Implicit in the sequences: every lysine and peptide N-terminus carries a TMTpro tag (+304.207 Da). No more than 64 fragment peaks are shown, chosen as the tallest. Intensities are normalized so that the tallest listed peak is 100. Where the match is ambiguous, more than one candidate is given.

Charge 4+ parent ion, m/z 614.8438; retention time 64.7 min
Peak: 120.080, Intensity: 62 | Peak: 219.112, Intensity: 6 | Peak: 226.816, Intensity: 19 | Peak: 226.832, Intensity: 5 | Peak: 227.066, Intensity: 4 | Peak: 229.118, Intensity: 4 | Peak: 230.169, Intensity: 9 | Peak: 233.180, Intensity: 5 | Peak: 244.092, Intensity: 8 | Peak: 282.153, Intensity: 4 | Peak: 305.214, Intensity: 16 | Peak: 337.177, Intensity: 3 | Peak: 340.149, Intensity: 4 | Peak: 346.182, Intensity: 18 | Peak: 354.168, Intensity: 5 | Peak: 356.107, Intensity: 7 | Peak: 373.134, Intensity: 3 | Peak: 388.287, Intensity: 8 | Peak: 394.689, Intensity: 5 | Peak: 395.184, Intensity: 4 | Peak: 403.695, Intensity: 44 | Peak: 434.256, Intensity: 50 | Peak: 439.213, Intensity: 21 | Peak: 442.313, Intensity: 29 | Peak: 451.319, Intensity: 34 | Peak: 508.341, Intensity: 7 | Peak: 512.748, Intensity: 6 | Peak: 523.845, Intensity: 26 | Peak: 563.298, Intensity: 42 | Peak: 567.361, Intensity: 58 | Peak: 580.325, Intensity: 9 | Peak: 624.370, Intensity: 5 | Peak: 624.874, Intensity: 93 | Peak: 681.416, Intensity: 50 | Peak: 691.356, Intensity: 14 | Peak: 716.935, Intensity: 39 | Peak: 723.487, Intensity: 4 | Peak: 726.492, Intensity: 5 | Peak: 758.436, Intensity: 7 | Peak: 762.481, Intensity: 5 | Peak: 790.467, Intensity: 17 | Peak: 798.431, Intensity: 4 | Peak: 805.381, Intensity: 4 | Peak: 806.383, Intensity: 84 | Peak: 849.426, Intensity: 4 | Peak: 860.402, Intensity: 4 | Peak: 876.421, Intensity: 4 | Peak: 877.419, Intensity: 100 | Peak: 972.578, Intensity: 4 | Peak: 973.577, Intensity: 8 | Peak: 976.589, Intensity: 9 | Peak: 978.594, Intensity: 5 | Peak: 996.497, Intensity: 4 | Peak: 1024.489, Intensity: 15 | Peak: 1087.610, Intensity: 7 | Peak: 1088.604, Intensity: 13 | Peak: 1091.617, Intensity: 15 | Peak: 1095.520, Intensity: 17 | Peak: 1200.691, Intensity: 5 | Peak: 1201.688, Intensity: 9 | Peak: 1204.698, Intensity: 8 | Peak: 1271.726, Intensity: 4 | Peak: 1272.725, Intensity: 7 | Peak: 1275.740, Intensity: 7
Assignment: EEQDAFAIDSYKK [99%]
Modified residues: only the fixed ones | Chemical formula: C92[13C]21H177N19[15N]6O34 | Theoretical neutral mass: 2455.3416 Da | Precursor mass error: +1.8 ppm | Source protein: Probable acetyl-CoA acetyltransferase (Bd2095, Q6MLB9) | Location: 173-185 | Order not shown by the fragments: none
Explained peaks: 120.08 imm F, 219.11 int AF, 229.12 int ID, 244.09 int QD, 305.21 intact tag, 373.13 int EQD, 434.26 b1, 442.31 y2 2+, 451.32 y1, 523.85 y3 2+, 563.30 b2, 567.36 y4 2+, 624.87 y5 2+, 681.42 y6 2+, 691.36 b3, 716.94 y7 2+, 790.47 y8 2+, 798.43 int DSYK, 806.38 b4, 849.43 a5, 877.42 b5, 996.50 a6, 1024.49 b6, 1095.52 b7

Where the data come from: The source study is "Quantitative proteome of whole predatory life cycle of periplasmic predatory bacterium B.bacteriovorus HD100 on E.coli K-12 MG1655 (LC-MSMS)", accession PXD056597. Biological source: Bdellovibrio bacteriovorus HD100. Recorded for this sample: strain: HD100 and K-12 MG1655; material: cell pellet; genotype: wild type; medium: Ca/HEPES buffer. Enzyme used for proteolysis: trypsin. The mass spectrometer was Orbitrap Fusion Lumos.